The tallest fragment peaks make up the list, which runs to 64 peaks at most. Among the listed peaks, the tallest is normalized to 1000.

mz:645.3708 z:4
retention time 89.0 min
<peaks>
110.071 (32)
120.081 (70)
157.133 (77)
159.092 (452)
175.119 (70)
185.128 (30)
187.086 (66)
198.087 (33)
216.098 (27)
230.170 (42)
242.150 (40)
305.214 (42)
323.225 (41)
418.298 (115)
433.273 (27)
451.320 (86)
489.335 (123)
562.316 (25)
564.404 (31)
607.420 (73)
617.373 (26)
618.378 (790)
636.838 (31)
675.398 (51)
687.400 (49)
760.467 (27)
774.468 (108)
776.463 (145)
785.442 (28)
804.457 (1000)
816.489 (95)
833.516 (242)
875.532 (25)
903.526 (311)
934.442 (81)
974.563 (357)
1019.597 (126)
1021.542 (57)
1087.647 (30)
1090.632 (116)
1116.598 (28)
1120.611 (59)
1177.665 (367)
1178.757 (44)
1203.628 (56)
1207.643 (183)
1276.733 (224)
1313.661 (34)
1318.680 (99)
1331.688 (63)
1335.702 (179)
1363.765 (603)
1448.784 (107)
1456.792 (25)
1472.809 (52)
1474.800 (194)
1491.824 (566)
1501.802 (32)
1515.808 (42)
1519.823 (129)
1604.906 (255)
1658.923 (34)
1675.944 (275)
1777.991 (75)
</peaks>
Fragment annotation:
175.119: y1 +R
607.420: y2 +K(+304.21)
833.516: y4 +PE
1019.597: y5 +W
1090.632: y6 +A
1177.665: y7 +S
1276.733: y8 +V
1363.765: y9 +S
1491.824: y10 +Q
1604.906: y11 +I
1675.944: y12 +A
418.298: b1 +(+304.21)-L
489.335: b2 +A
618.378: b3 +E
804.457: b4 +W
903.526: b5 +V
974.563: b6 +A
1087.647: b7 +I
816.489: y4-NH3
1474.800: y10-NH3
1658.923: y12-NH3
776.463: a4
875.532: a5
157.133: int. AI-CO
185.128: int. AI
198.087: int. QS-H2O
216.098: int. QS
242.150: int. IQ
159.092: immonium W
305.214: cleaved tag
Sequence: (+304.21)-LAEWVAIQSVSAWPEK(+304.21)R (confidence 99%)
Modifications: a TMTpro tag on the N-terminus and a TMTpro tag on K16
Formula: C107[13C]14H190N26[15N]4O31
Mass error: -0.9 ppm
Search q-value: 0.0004
From protein: Cytosolic non-specific dipeptidase (Cndp2, Q6Q0N1)
Neutral mass: 2577.454 Da

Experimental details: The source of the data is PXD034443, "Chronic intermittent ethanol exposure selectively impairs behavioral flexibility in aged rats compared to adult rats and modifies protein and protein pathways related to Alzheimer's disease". This sample is of Rattus norvegicus origin. Conditions of this sample: material: hippocampus; time: young adult (8 weeks old at start); tmt mix: ethanol gavage and water gavage rats; fraction: 18. Digestion enzyme: trypsin. MS instrument: Q Exactive HF.